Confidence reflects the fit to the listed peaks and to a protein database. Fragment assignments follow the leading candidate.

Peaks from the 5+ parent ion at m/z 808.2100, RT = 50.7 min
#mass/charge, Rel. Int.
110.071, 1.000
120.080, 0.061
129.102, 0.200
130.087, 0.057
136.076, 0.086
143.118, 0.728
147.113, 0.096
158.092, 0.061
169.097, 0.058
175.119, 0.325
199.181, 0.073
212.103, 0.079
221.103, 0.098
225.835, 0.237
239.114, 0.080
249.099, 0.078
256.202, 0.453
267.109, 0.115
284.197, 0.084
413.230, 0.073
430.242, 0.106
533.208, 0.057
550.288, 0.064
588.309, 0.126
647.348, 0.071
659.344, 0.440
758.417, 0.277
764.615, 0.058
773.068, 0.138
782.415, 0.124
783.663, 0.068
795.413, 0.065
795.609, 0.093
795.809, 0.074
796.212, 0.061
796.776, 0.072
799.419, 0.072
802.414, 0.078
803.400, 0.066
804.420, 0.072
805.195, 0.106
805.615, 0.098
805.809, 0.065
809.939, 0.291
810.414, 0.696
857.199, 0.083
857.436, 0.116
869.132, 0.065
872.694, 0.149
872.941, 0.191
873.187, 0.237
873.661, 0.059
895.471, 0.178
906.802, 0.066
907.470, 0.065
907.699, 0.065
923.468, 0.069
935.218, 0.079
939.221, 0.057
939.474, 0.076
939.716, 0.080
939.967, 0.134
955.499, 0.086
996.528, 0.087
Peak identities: 175.119 y1 +R, 430.242 y4 +PAS, 588.309 y6 +SA, 659.344 y7 +A, 758.417 y8 +V, 895.471 y9 +H, 996.528 y10 +T, 796.776 y22+++, 955.499 y26+++, 284.197 b2 +[+57.0215]-LI, 550.288 b4 +EH, 647.348 b5 +P, 158.092 y1-NH3, 803.400 b7-H2O, 143.118 a1, 256.202 a2, 795.413 p-CH4SO^5, 169.097 internal AP, 221.103 internal TH-H2O, 239.114 internal TH, 249.099 internal EH-H2O, 267.109 internal EH, 110.071 imm. H, 795.609 p-CH4SO^5 13C, 795.809 p-CH4SO^5 13C2
Best hit: [+57.0215]-LIEHPSSSHQM[+15.9949]LSEIRPQAIEQVQTQTHVASAPASR
Match confidence: unlikely
Measured neutral mass: 4036.014 Da

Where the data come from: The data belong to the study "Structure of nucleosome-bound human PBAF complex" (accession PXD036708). Biological source: Homo sapiens. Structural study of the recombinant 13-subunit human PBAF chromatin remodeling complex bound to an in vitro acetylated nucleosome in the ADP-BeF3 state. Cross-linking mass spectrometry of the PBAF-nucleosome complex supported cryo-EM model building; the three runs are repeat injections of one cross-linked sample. The sample: strain: Expi293F; material: purified recombinant PBAF complex bound to acetylated nucleosome; treatment: DSS cross-linking with ADP-BeF3. The proteins had been digested by trypsin. Fragment spectra were generated by HCD and measured on Q Exactive.